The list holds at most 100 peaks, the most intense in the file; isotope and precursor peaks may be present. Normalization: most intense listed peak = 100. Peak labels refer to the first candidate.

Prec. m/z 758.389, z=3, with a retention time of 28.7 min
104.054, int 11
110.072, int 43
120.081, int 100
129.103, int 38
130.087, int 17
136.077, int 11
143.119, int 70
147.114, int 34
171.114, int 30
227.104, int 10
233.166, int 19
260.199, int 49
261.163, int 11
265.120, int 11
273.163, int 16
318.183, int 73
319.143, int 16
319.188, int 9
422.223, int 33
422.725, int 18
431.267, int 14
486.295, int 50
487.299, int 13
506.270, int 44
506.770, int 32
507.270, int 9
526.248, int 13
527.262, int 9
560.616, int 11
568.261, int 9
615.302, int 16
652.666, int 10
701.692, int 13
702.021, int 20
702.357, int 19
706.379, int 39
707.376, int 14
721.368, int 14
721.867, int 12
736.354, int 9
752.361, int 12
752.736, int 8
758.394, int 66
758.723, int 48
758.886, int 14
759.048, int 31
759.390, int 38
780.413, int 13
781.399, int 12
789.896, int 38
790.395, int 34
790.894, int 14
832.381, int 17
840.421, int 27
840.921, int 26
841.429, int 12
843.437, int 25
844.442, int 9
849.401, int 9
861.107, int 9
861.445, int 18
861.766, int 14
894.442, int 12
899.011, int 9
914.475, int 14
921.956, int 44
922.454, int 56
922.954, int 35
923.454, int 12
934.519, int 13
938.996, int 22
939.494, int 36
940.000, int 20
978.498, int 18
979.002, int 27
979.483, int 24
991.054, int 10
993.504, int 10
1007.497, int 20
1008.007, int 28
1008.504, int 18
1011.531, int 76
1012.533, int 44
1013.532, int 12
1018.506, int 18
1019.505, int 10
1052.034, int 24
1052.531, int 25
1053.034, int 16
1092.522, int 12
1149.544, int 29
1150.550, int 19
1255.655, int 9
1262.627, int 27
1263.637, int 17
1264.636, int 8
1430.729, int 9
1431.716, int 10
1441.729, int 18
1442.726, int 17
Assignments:
ion	m/z
y1 +K	147.11
y2 +L	260.20
y4 +PE	486.30
y6 +GY	706.38
y7 +H	843.44
y7^2	422.22
y8 +A	914.48
y9 +P	1011.53
y9^2	506.27
y11 +ML	1255.66
y13 +GE	1441.73
y13^2	721.37
y14^2 +H	789.90
y15^2 +T	840.42
y16^2 +Y	921.96
y17^2 +I	978.50
y17^3	652.67
y18^2 +F	1052.03
y18^3	701.69
b2 +GI	171.11
b3 +F	318.18
b4 +I	431.27
b9	1018.51
b10 +M	1149.54
b11 +L	1262.63
b13 +PA	1430.73
b16^2 +HGY	894.44
b18^2 +PE	1007.50
y1-H2O	129.10
y1-NH3	130.09
y9-H2O	993.50
a2	143.12
prec^3	758.39
internal PE	227.10
internal IF-CO	233.17
internal IF	261.16
internal YT	265.12
internal PAHGY	526.25
M immonium	104.05
H immonium	110.07
F immonium	120.08
Y immonium	136.08
b3 isotope	319.19
y7^2 isotope	422.73
y4 isotope	487.30
y9^2 isotope	506.77
y9^2 2nd isotope	507.27
y18^3 isotope	702.02
y18^3 2nd isotope	702.36
y13^2 isotope	721.87
prec^3 isotope	758.72
y14^2 isotope	790.40
y14^2 2nd isotope	790.89
y15^2 isotope	840.92
y15^2 2nd isotope	841.43
y7 isotope	844.44
y16^2 isotope	922.45
y16^2 2nd isotope	922.95
y16^2 3rd isotope	923.45
y17^2 isotope	979.00
b18^2 isotope	1008.01
b18^2 2nd isotope	1008.50
y9 isotope	1012.53
y9 2nd isotope	1013.53
b9 isotope	1019.51
y18^2 isotope	1052.53
y18^2 2nd isotope	1053.03
b10 isotope	1150.55
b11 isotope	1263.64
b11 2nd isotope	1264.64
y13 isotope	1442.73
Top hit: GIFIYTHGEMLPAHGYPELK 99%
Modified residues: none
Molecular formula: C107H157N25O28S
Calculated monoisotopic mass: 2272.1351 Da
Explained intensity: 80%
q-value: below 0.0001

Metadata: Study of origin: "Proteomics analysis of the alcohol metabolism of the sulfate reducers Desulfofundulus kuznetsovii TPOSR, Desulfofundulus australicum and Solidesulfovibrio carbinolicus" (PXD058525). Conditions of this sample: material: cells; genotype: wild type; treatment: electron donor: ethanol; dose: 20 mM; medium: sulfate basal medium with cobalt and vitamin B12; time: mid-exponential phase. The peptides result from digestion with trypsin. Peptides were fragmented with HCD and the spectra were recorded on Orbitrap Exploris 480.